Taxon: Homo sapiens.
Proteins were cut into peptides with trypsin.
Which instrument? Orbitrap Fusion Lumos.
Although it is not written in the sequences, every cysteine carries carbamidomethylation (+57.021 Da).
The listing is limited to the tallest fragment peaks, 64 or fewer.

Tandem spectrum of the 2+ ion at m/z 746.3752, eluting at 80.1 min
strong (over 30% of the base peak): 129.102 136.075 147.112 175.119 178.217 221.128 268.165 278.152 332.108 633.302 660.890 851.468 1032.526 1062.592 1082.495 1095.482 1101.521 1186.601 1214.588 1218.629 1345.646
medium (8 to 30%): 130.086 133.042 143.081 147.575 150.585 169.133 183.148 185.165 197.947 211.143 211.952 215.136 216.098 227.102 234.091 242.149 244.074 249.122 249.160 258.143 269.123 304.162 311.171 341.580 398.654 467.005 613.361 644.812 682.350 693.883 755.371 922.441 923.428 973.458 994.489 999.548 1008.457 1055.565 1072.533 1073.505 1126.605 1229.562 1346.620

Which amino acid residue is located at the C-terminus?
Lysine [K].

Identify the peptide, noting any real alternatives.
AAMSVMRPEQIMK - 0.99

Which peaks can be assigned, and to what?
129.102 = y_1-18, 130.086 = y_1-17, 143.081 = b_2, 147.112 = y_1, 278.152 = y_2, 973.458 = b_9, 1032.526 = y_8, 1101.521 = b_10, 1186.601 = a_11, 1214.588 = b_11, 1218.629 = y_10, 1345.646 = b_12

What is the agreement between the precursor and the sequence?
Computed m/z 746.3777, giving -3.3 ppm error.

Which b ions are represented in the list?
b2, b9, b10, b11 and b12.